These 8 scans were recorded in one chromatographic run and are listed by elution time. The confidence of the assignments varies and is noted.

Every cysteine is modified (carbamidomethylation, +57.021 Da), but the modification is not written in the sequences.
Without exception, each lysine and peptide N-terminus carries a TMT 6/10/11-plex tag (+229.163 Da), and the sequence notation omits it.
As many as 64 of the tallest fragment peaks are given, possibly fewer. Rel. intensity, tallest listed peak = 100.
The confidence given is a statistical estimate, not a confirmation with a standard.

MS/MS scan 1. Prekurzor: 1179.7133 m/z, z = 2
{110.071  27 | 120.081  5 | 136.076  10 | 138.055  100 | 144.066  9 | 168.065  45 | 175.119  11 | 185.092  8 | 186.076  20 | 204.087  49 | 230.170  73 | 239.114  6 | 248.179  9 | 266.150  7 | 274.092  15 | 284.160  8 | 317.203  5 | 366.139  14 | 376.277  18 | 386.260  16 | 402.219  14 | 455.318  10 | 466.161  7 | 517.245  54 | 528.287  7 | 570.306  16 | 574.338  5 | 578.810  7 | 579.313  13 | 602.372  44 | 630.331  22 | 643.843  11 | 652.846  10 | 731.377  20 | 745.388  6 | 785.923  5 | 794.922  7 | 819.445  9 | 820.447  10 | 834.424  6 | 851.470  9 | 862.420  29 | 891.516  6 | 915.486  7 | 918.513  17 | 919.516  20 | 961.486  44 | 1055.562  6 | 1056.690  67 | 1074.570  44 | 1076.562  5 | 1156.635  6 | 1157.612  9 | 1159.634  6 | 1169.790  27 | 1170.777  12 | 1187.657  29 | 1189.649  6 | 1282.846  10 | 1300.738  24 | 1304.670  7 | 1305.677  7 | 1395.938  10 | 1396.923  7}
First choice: GDDITMVLILPKPEK with an M+2 precursor, 99%
Modified residues: only the fixed ones; Bonds covered: 11 of 14; Precursor neutral mass: 2357.412 Da (M+2 peak)
Peak labels:
{110.071  27 = none | 120.081  5 = none | 136.076  10 = none | 138.055  100 = none | 144.066  9 = none | 168.065  45 = none | 175.119  11 = none | 185.092  8 = none | 186.076  20 = none | 204.087  49 = none | 230.170  73 = cleaved tag | 239.114  6 = none | 248.179  9 = none | 266.150  7 = none | 274.092  15 = none | 284.160  8 = none | 317.203  5 = none | 366.139  14 = none | 376.277  18 = y1 | 386.260  16 = none | 402.219  14 = b2 | 455.318  10 = none | 466.161  7 = none | 517.245  54 = b3 | 528.287  7 = none | 570.306  16 = none | 574.338  5 = none | 578.810  7 = none | 579.313  13 = none | 602.372  44 = y3 | 630.331  22 = b4 | 643.843  11 = none | 652.846  10 = none | 731.377  20 = b5 | 745.388  6 = none | 785.923  5 = none | 794.922  7 = none | 819.445  9 = none | 820.447  10 = none | 834.424  6 = a6 | 851.470  9 = none | 862.420  29 = b6 | 891.516  6 = none | 915.486  7 = none | 918.513  17 = none | 919.516  20 = none | 961.486  44 = b7 | 1055.562  6 = none | 1056.690  67 = y5 | 1074.570  44 = b8 | 1076.562  5 = none | 1156.635  6 = none | 1157.612  9 = none | 1159.634  6 = none | 1169.790  27 = none | 1170.777  12 = none | 1187.657  29 = b9 | 1189.649  6 = none | 1282.846  10 = y7 | 1300.738  24 = b10 | 1304.670  7 = none | 1305.677  7 = none | 1395.938  10 = y8 | 1396.923  7 = none}

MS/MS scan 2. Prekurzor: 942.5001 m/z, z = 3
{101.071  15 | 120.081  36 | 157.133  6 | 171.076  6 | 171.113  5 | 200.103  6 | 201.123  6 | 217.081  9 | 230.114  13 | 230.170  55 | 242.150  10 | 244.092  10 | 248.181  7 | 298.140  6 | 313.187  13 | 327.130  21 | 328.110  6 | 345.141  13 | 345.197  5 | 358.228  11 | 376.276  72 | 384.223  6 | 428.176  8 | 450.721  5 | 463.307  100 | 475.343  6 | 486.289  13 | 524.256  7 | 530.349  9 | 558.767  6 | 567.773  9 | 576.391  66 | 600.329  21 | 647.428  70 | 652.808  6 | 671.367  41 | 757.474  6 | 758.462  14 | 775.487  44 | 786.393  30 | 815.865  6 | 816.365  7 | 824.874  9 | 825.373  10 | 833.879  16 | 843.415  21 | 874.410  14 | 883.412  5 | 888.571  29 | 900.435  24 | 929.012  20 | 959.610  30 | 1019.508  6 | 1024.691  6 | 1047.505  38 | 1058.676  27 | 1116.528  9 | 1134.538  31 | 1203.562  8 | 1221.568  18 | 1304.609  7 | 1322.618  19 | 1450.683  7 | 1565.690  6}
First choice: QQNAN[Deamidated]GGFSSTQDTVVALQALSK with an M+2 precursor, 90%
Modified residues: deamidation on N5; Bonds covered: 21 of 22; Precursor neutral mass: 2824.478 Da (M+2 peak)
Peak labels:
{101.071  15 = immonium Q | 120.081  36 = immonium F | 157.133  6 = none | 171.076  6 = none | 171.113  5 = VA internal | 200.103  6 = QA internal | 201.123  6 = TV internal | 217.081  9 = DT internal | 230.114  13 = TQ internal | 230.170  55 = cleaved tag | 242.150  10 = LQ internal | 244.092  10 = QD internal | 248.181  7 = none | 298.140  6 = none | 313.187  13 = ALQ internal | 327.130  21 = TQD-H2O internal | 328.110  6 = none | 345.141  13 = TQD internal | 345.197  5 = none | 358.228  11 = b1 | 376.276  72 = y1 | 384.223  6 = ALQA internal | 428.176  8 = none | 450.721  5 = none | 463.307  100 = y2 | 475.343  6 = none | 486.289  13 = b2 | 524.256  7 = none | 530.349  9 = none | 558.767  6 = none | 567.773  9 = none | 576.391  66 = y3 | 600.329  21 = b3 | 647.428  70 = y4 | 652.808  6 = none | 671.367  41 = b4 | 757.474  6 = y5-H2O | 758.462  14 = y5-NH3 | 775.487  44 = y5 | 786.393  30 = b5 | 815.865  6 = none | 816.365  7 = none | 824.874  9 = none | 825.373  10 = none | 833.879  16 = none | 843.415  21 = b6 | 874.410  14 = none | 883.412  5 = b7-NH3 | 888.571  29 = y6 | 900.435  24 = b7 | 929.012  20 = none | 959.610  30 = y7 | 1019.508  6 = a8 | 1024.691  6 = none | 1047.505  38 = b8 | 1058.676  27 = y8 | 1116.528  9 = b9-H2O | 1134.538  31 = b9 | 1203.562  8 = b10-H2O | 1221.568  18 = b10 | 1304.609  7 = b11-H2O | 1322.618  19 = b11 | 1450.683  7 = b12 | 1565.690  6 = b13}

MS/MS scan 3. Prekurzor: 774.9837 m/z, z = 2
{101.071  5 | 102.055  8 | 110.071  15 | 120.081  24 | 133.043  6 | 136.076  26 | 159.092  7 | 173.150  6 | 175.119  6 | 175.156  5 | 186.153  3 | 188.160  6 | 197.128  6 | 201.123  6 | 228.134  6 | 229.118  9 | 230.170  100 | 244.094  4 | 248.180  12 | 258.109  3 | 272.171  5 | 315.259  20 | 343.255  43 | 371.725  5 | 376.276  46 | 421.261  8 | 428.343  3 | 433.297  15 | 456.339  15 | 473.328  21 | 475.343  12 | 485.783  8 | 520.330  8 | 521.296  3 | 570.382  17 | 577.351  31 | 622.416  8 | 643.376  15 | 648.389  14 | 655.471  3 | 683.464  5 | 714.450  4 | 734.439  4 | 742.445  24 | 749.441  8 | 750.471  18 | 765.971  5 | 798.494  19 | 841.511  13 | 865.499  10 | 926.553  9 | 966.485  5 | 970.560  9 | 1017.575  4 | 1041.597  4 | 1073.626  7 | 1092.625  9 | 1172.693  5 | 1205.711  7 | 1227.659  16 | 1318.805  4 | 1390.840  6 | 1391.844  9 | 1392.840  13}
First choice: LINIDQFVK with an M+1 precursor, 99%
Modified residues: only the fixed ones; Bonds covered: 8 of 8; Source protein: Apolipoprotein B (APOB, A0A8I3S4D1); Protein positions: 2096-2104; Precursor neutral mass: 1547.953 Da (M+1 peak)
Peak labels:
{101.071  5 = immonium Q | 102.055  8 = none | 110.071  15 = none | 120.081  24 = immonium F | 133.043  6 = none | 136.076  26 = none | 159.092  7 = none | 173.150  6 = none | 175.119  6 = none | 175.156  5 = none | 186.153  3 = none | 188.160  6 = none | 197.128  6 = none | 201.123  6 = none | 228.134  6 = none | 229.118  9 = none | 230.170  100 = cleaved tag | 244.094  4 = none | 248.180  12 = none | 258.109  3 = none | 272.171  5 = none | 315.259  20 = a1 | 343.255  43 = b1 | 371.725  5 = none | 376.276  46 = y1 | 421.261  8 = none | 428.343  3 = a2 | 433.297  15 = none | 456.339  15 = b2 | 473.328  21 = none | 475.343  12 = y2 | 485.783  8 = none | 520.330  8 = none | 521.296  3 = none | 570.382  17 = b3 | 577.351  31 = none | 622.416  8 = y3 | 643.376  15 = none | 648.389  14 = none | 655.471  3 = a4 | 683.464  5 = b4 | 714.450  4 = none | 734.439  4 = none | 742.445  24 = none | 749.441  8 = none | 750.471  18 = y4 | 765.971  5 = parent-NH3^2 | 798.494  19 = b5 | 841.511  13 = none | 865.499  10 = y5 | 926.553  9 = b6 | 966.485  5 = none | 970.560  9 = none | 1017.575  4 = none | 1041.597  4 = none | 1073.626  7 = b7 | 1092.625  9 = y7 | 1172.693  5 = b8 | 1205.711  7 = y8 | 1227.659  16 = none | 1318.805  4 = none | 1390.840  6 = none | 1391.844  9 = none | 1392.840  13 = none}

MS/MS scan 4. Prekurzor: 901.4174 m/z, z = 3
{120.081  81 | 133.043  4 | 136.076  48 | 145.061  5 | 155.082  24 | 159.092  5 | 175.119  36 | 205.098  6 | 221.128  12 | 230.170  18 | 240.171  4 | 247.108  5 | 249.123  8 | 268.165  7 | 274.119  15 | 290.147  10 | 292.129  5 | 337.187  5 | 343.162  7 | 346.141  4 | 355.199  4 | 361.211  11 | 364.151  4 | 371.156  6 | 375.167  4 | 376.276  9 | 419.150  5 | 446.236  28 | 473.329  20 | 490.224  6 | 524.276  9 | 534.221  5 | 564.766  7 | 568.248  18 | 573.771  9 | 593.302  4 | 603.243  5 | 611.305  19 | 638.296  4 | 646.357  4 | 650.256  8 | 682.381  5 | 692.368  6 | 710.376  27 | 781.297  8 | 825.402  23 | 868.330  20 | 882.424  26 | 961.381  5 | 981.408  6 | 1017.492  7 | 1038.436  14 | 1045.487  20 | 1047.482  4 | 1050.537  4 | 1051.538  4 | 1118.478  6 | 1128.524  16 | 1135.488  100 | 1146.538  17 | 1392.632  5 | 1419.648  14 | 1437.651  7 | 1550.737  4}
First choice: MYSVNGYTFGSLP[Oxidation]GLSMCAEDR with an M+2 precursor, 98%
Modified residues: oxidation on P13; Bonds covered: 12 of 21; Precursor neutral mass: 2701.230 Da (M+2 peak)
Peak labels:
{120.081  81 = immonium F | 133.043  4 = immonium C(cam) | 136.076  48 = immonium Y | 145.061  5 = GS internal | 155.082  24 = none | 159.092  5 = none | 175.119  36 = y1 | 205.098  6 = FG internal | 221.128  12 = TF-CO internal | 230.170  18 = cleaved tag | 240.171  4 = none | 247.108  5 = none | 249.123  8 = TF internal | 268.165  7 = none | 274.119  15 = FGS-H2O internal | 290.147  10 = y2 | 292.129  5 = FGS internal | 337.187  5 = none | 343.162  7 = none | 346.141  4 = none | 355.199  4 = none | 361.211  11 = b1 | 364.151  4 = none | 371.156  6 = none | 375.167  4 = none | 376.276  9 = none | 419.150  5 = none | 446.236  28 = none | 473.329  20 = none | 490.224  6 = y4 | 524.276  9 = b2 | 534.221  5 = none | 564.766  7 = none | 568.248  18 = none | 573.771  9 = none | 593.302  4 = b3-H2O | 603.243  5 = none | 611.305  19 = b3 | 638.296  4 = none | 646.357  4 = none | 650.256  8 = y5 | 682.381  5 = a4 | 692.368  6 = b4-H2O | 710.376  27 = b4 | 781.297  8 = y6 | 825.402  23 = none | 868.330  20 = y7 | 882.424  26 = none | 961.381  5 = none | 981.408  6 = y8 | 1017.492  7 = none | 1038.436  14 = y9 | 1045.487  20 = none | 1047.482  4 = none | 1050.537  4 = none | 1051.538  4 = none | 1118.478  6 = none | 1128.524  16 = b8-NH3 | 1135.488  100 = none | 1146.538  17 = none | 1392.632  5 = none | 1419.648  14 = b11-NH3 | 1437.651  7 = none | 1550.737  4 = none}

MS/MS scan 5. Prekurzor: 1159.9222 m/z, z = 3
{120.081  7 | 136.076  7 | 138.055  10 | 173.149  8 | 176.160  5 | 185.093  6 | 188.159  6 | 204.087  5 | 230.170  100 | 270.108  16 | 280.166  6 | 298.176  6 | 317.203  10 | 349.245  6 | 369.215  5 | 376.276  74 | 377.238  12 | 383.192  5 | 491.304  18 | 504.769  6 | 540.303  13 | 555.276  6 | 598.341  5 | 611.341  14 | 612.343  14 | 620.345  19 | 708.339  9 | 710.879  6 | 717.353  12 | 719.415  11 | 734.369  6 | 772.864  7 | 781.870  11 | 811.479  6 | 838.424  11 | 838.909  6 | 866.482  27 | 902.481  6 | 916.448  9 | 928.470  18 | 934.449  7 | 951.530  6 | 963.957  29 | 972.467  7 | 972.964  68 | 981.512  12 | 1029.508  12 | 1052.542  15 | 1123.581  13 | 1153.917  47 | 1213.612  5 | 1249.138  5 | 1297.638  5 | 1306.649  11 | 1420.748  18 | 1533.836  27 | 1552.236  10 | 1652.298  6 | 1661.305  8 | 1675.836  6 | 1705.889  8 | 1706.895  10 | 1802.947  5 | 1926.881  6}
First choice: no peptide assigned
Precursor neutral mass: 3476.745 Da

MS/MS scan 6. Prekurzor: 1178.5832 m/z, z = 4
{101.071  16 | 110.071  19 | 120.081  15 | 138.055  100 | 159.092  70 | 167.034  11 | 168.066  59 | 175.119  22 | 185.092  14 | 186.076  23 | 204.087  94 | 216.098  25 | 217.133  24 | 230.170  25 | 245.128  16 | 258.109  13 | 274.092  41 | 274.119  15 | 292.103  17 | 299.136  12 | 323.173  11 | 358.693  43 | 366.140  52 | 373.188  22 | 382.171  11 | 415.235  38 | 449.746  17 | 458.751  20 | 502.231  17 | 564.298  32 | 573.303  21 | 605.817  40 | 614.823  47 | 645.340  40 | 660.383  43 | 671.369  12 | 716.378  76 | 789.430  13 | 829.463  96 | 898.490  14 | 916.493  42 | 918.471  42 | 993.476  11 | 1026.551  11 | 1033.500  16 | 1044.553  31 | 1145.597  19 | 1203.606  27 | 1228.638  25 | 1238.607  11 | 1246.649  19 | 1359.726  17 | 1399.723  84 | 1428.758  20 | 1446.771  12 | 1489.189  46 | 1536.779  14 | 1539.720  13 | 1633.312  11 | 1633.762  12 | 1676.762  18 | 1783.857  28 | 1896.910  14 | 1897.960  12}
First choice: TGQEALSQTTISWTPFQESSEYIISCHPVGIDEEPLQFR with an M+1 precursor, 98%
Modified residues: only the fixed ones; Bonds covered: 22 of 38; Source protein: Fibronectin (FN1, Q28275); Protein positions: 1945-1983; Precursor neutral mass: 4710.304 Da (M+1 peak)
Peak labels:
{101.071  16 = immonium Q | 110.071  19 = immonium H | 120.081  15 = immonium F | 138.055  100 = none | 159.092  70 = immonium W | 167.034  11 = none | 168.066  59 = none | 175.119  22 = y1 | 185.092  14 = none | 186.076  23 = none | 204.087  94 = none | 216.098  25 = SQ internal | 217.133  24 = PF-CO internal | 230.170  25 = cleaved tag | 245.128  16 = PF internal | 258.109  13 = QE internal | 274.092  41 = none | 274.119  15 = SW internal | 292.103  17 = none | 299.136  12 = none | 323.173  11 = none | 358.693  43 = none | 366.140  52 = none | 373.188  22 = PFQ internal | 382.171  11 = none | 415.235  38 = none | 449.746  17 = none | 458.751  20 = none | 502.231  17 = PFQE internal | 564.298  32 = none | 573.303  21 = none | 605.817  40 = none | 614.823  47 = none | 645.340  40 = b4 | 660.383  43 = y5 | 671.369  12 = none | 716.378  76 = b5 | 789.430  13 = y6 | 829.463  96 = b6 | 898.490  14 = b7-H2O | 916.493  42 = b7 | 918.471  42 = y7 | 993.476  11 = none | 1026.551  11 = b8-H2O | 1033.500  16 = y8 | 1044.553  31 = b8 | 1145.597  19 = b9 | 1203.606  27 = y10 | 1228.638  25 = b10-H2O | 1238.607  11 = y21^2 | 1246.649  19 = b10 | 1359.726  17 = b11 | 1399.723  84 = y12 | 1428.758  20 = b12-H2O | 1446.771  12 = b12 | 1489.189  46 = y25^2 | 1536.779  14 = y13 | 1539.720  13 = y26^2 | 1633.312  11 = none | 1633.762  12 = none | 1676.762  18 = none | 1783.857  28 = y15 | 1896.910  14 = y16 | 1897.960  12 = none}

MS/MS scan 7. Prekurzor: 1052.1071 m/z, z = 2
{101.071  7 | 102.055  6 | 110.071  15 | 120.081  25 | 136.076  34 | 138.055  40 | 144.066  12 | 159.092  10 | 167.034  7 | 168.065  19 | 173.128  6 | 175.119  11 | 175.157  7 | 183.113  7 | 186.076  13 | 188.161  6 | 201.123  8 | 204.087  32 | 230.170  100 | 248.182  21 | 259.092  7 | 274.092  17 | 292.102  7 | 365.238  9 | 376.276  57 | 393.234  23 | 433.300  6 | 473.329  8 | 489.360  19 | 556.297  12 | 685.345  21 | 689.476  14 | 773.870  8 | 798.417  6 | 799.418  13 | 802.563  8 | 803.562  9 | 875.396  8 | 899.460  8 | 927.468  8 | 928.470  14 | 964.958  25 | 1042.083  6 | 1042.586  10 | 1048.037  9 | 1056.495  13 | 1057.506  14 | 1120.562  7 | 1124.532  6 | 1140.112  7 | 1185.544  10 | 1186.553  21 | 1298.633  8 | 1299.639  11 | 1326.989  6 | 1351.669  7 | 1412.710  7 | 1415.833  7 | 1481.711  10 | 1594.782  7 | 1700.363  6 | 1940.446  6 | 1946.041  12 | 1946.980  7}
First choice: YYELEEEIISLIK with an M+3 precursor, 99%
Modified residues: only the fixed ones; Bonds covered: 11 of 12; Source protein: Apolipoprotein B (APOB, A0A8I3S4D1); Protein positions: 4281-4293; Precursor neutral mass: 2102.200 Da (M+3 peak)
Peak labels:
{101.071  7 = none | 102.055  6 = immonium E | 110.071  15 = none | 120.081  25 = none | 136.076  34 = immonium Y | 138.055  40 = none | 144.066  12 = none | 159.092  10 = none | 167.034  7 = none | 168.065  19 = none | 173.128  6 = none | 175.119  11 = none | 175.157  7 = none | 183.113  7 = none | 186.076  13 = none | 188.161  6 = none | 201.123  8 = none | 204.087  32 = none | 230.170  100 = cleaved tag | 248.182  21 = none | 259.092  7 = none | 274.092  17 = none | 292.102  7 = none | 365.238  9 = a1 | 376.276  57 = y1 | 393.234  23 = b1 | 433.300  6 = none | 473.329  8 = none | 489.360  19 = y2 | 556.297  12 = b2 | 685.345  21 = b3 | 689.476  14 = y4 | 773.870  8 = none | 798.417  6 = b4 | 799.418  13 = b4+i | 802.563  8 = y5 | 803.562  9 = y5+i | 875.396  8 = none | 899.460  8 = none | 927.468  8 = b5 | 928.470  14 = b5+i | 964.958  25 = none | 1042.083  6 = parent-NH3^2 | 1042.586  10 = parent-NH3^2+i | 1048.037  9 = none | 1056.495  13 = b6 | 1057.506  14 = b6+i | 1120.562  7 = none | 1124.532  6 = none | 1140.112  7 = none | 1185.544  10 = b7 | 1186.553  21 = b7+i | 1298.633  8 = b8 | 1299.639  11 = b8+i | 1326.989  6 = none | 1351.669  7 = none | 1412.710  7 = none | 1415.833  7 = y10 | 1481.711  10 = none | 1594.782  7 = none | 1700.363  6 = none | 1940.446  6 = none | 1946.041  12 = none | 1946.980  7 = none}

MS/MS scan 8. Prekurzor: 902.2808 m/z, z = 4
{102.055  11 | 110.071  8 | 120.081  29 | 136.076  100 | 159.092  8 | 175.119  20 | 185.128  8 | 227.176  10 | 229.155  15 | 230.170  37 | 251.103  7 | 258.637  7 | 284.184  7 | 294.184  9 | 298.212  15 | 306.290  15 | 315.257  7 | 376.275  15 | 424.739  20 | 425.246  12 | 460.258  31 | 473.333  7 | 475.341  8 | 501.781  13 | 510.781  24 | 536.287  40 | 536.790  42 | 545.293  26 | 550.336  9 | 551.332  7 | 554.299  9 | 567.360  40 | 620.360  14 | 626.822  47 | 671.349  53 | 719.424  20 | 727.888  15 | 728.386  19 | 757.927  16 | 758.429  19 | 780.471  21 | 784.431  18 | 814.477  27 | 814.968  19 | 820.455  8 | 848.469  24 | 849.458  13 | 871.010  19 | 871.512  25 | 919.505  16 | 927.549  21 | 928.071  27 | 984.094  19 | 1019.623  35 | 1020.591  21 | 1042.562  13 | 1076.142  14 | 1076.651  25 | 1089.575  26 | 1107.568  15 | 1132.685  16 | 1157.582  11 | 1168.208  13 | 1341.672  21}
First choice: LYNVEATSYALLALLLLKDFDNVPPVVR with an M+1 precursor, 90%
Modified residues: only the fixed ones; Bonds covered: 19 of 27; Source protein: Complement C3 (C3, A0A8C0NYP3); Protein positions: 1277-1304; Precursor neutral mass: 3605.094 Da (M+1 peak)
Peak labels:
{102.055  11 = immonium E | 110.071  8 = none | 120.081  29 = immonium F | 136.076  100 = immonium Y | 159.092  8 = none | 175.119  20 = y1 | 185.128  8 = AL internal | 227.176  10 = LL internal | 229.155  15 = none | 230.170  37 = cleaved tag | 251.103  7 = SY internal | 258.637  7 = none | 284.184  7 = y5^2 | 294.184  9 = none | 298.212  15 = ALL internal | 306.290  15 = none | 315.257  7 = a1 | 376.275  15 = none | 424.739  20 = none | 425.246  12 = none | 460.258  31 = none | 473.333  7 = none | 475.341  8 = none | 501.781  13 = none | 510.781  24 = none | 536.287  40 = none | 536.790  42 = none | 545.293  26 = none | 550.336  9 = y5-NH3 | 551.332  7 = none | 554.299  9 = none | 567.360  40 = y5 | 620.360  14 = b3 | 626.822  47 = none | 671.349  53 = none | 719.424  20 = b4 | 727.888  15 = none | 728.386  19 = none | 757.927  16 = y11^2 | 758.429  19 = y11^2+i | 780.471  21 = y7 | 784.431  18 = none | 814.477  27 = y12^2 | 814.968  19 = none | 820.455  8 = none | 848.469  24 = b5 | 849.458  13 = none | 871.010  19 = y13^2 | 871.512  25 = y13^2+i | 919.505  16 = b6 | 927.549  21 = y14^2 | 928.071  27 = none | 984.094  19 = y15^2 | 1019.623  35 = y16^2 | 1020.591  21 = none | 1042.562  13 = y9 | 1076.142  14 = y17^2 | 1076.651  25 = y17^2+i | 1089.575  26 = b8-H2O | 1107.568  15 = b8 | 1132.685  16 = y18^2 | 1157.582  11 = y10 | 1168.208  13 = y19^2 | 1341.672  21 = b10}

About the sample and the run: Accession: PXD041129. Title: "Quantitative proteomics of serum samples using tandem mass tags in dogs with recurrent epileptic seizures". The sample analysed here came from Canis lupus. Serum proteomes of dogs were compared across four groups: healthy controls, idiopathic epilepsy with antiepileptic medication, idiopathic epilepsy without medication, and structural epilepsy. Samples were labeled with TMT six-plex and pooled with an internal standard. Sample details: material: serum. Proteins were proteolysed with trypsin. MS instrument: Q Exactive.